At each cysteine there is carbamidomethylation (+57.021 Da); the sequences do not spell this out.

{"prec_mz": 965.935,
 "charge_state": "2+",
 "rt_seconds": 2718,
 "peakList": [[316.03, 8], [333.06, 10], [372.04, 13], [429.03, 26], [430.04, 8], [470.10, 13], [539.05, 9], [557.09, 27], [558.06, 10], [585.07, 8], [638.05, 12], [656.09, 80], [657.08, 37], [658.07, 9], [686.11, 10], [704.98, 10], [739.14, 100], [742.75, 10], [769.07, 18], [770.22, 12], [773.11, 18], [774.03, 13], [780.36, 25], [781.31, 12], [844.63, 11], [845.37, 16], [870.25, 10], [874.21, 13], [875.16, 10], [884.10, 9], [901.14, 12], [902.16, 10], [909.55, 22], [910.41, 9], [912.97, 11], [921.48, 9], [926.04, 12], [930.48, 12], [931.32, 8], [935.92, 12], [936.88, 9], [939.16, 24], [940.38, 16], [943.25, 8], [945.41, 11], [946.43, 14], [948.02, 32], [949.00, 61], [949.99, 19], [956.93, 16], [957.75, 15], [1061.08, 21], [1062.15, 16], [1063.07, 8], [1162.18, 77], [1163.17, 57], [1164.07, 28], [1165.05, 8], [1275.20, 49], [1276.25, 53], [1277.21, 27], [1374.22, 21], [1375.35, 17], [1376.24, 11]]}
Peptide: [Acetyl]-AEEGQVITCQSTDHWK
Conf.: 99%
Could also be: none
PTMs: acetylation on the N-terminus
Elemental formula: C81H123N23O30S
Calculated mass: 1929.8527 Da
Explained intensity: 49%
Bonds covered: 13 of 15
Measured neutral mass: 1929.855 Da
Residues the ladder does not order: A1-E2, W15-K16
Peak annotations: y2 = 333.06, b3 = 372.04, b4 = 429.03, b4 M+1 = 430.04, y3 = 470.10, b5-H2O = 539.05, b5 = 557.09, b5 M+1 = 558.06, y4 = 585.07, b6-H2O or y10++ = 638.05, b6 = 656.09, b6 M+1 = 657.08, y5 = 686.11, b7 = 769.07, y6 = 773.11, y13++ = 780.36, y14++ = 844.63, b8 = 870.25, y7 = 901.14, prec-H2O++ = 956.93, y8 = 1061.08, y8 M+1 = 1062.15, y9 = 1162.18, y9 M+1 = 1163.17, y10 = 1275.20, y11 = 1374.22, y11 M+1 = 1375.35

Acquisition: Peptides were generated by digestion with trypsin. The technique used to fragment the peptides was CID. Low-resolution MS/MS; allow 0.5 m/z on fragment masses.